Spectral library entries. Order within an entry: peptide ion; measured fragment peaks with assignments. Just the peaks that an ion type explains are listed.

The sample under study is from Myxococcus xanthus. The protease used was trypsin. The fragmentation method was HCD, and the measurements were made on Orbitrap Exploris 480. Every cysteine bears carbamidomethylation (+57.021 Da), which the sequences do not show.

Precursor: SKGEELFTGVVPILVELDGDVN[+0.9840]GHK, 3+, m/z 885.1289
324.228 32 internal PIL
341.193 21 y3
342.201 9 internal LVE
423.296 13 internal VPIL
456.220 33 y4
552.339 13 internal PILVE
555.288 23 y5
574.302 9 b11^2
622.829 25 b12^2
644.326 11 b6
679.371 10 b13^2
727.332 38 y7
735.913 17 b14^2
753.893 38 y14^2
791.394 11 b7
842.363 57 y8
949.463 19 b9
955.447 49 y9
1048.530 49 b10
1066.470 14 y10-H2O
1084.491 58 y10
1147.599 100 b11
1183.558 50 y11
1296.642 25 y12
1357.737 26 b13
1470.818 14 b14
1506.780 43 y14
Conf.: 98%

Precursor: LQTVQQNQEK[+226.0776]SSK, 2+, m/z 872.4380
311.172 8 internal QTV-H2O
321.177 62 y3
325.187 48 b3-H2O
329.183 14 internal QTV
343.198 68 b3
424.255 43 b4-H2O
442.267 14 b4
552.315 9 b5-H2O
570.331 8 b5
642.802 9 y9-H2O^2
643.302 15 y9-NH3^2
651.807 20 y9^2
675.349 33 y4
698.383 8 b6
743.361 11 y11-NH3^2
751.867 20 y11^2
804.391 25 y5
807.383 12 y12-NH3^2
863.439 24 parent-H2O^2
863.929 42 parent-NH3^2
932.455 17 y6
1046.493 57 y7
1157.528 25 y8-NH3
1174.553 61 y8
1284.594 10 y9-H2O
1285.588 45 y9-NH3
1302.610 100 y9
1401.684 34 y10
1485.707 9 y11-NH3
1486.703 9 y11-NH3 isotope
1502.732 63 y11
Conf.: 90%

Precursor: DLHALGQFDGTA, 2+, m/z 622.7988
274.103 17 internal DGT
345.140 29 y4-H2O
366.177 75 b3
437.214 91 b4
499.738 16 y10-H2O^2
550.298 74 b5
607.319 33 b6
613.793 24 parent-H2O^2
735.378 100 b7
882.446 30 b8
997.475 31 b9
1054.493 37 b10
Conf.: 99%